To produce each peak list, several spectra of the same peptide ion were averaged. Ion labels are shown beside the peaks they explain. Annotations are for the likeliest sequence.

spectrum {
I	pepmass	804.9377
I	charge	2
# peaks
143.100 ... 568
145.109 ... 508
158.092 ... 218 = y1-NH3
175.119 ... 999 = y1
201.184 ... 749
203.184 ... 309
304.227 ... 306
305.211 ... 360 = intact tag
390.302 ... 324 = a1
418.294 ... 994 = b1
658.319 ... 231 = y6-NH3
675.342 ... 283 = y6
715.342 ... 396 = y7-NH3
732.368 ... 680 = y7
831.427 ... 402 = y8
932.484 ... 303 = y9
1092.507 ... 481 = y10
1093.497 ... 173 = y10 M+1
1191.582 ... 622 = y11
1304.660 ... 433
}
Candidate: [+304.2054]-IVC[+57.0215]TVGPSTNTR
Confidence in the match: almost certain, 99%
PTMs: an iTRAQ 8-plex tag on the N-terminus and carbamidomethylation on C3
Share of listed intensity explained: 69%
Protein: Plastidial pyruvate kinase 2 (PKP2, Q9FLW9)
Location: 114-125

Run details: Sample: Arabidopsis thaliana. For these spectra the fragmentation method was HCD.